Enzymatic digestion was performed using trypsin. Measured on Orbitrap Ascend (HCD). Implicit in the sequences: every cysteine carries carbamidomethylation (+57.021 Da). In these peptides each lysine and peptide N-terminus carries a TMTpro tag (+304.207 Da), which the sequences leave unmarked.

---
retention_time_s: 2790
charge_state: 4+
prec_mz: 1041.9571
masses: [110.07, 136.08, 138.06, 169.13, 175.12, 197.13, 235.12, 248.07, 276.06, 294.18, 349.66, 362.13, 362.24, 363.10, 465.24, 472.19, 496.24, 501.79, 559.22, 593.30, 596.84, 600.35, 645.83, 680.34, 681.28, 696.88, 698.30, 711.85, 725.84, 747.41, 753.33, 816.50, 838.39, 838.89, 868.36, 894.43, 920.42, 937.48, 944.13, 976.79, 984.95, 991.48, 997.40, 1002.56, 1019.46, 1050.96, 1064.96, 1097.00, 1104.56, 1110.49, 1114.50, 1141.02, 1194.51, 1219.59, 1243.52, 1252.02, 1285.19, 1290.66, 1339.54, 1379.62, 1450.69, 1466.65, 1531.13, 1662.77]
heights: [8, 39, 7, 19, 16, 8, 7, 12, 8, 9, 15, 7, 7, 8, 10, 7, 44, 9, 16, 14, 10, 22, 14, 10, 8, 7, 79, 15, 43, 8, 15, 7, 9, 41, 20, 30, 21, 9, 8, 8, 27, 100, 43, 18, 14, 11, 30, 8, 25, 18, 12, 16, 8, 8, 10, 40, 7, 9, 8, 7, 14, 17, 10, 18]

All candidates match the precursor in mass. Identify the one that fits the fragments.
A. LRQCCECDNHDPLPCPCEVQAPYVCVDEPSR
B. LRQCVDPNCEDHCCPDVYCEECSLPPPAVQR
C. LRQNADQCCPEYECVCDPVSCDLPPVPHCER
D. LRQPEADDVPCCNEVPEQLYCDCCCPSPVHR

(C)

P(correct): 99%
Fragment ions:
immonium H: 110.07
immonium Y: 136.08
internal-PV-CO: 169.13
y1: 175.12
internal-PV: 197.13
internal-PH: 235.12
internal-SC: 248.07
internal-CD: 276.06
internal-PPV: 294.18
y5 2+: 349.66
internal-SCD: 363.10
internal-VCDP: 472.19
y8 2+: 496.24
b6 2+: 501.79
internal-PVSCD: 559.22
b8 2+: 645.83
y5-NH3: 681.28
y5: 698.30
b9 2+: 725.84
b4: 816.50
b11 2+: 838.89
y7: 894.43
b12 2+: 920.42
b13 2+: 984.95
y8: 991.48
b6: 1002.56
b14 2+: 1064.96
y9: 1104.56
b15 2+: 1114.50
b16 2+: 1194.51
y10: 1219.59
b17-NH3 2+: 1243.52
b17 2+: 1252.02
b8: 1290.66
y11: 1379.62
b9: 1450.69
y12: 1466.65
b22 2+: 1531.13
y14: 1662.77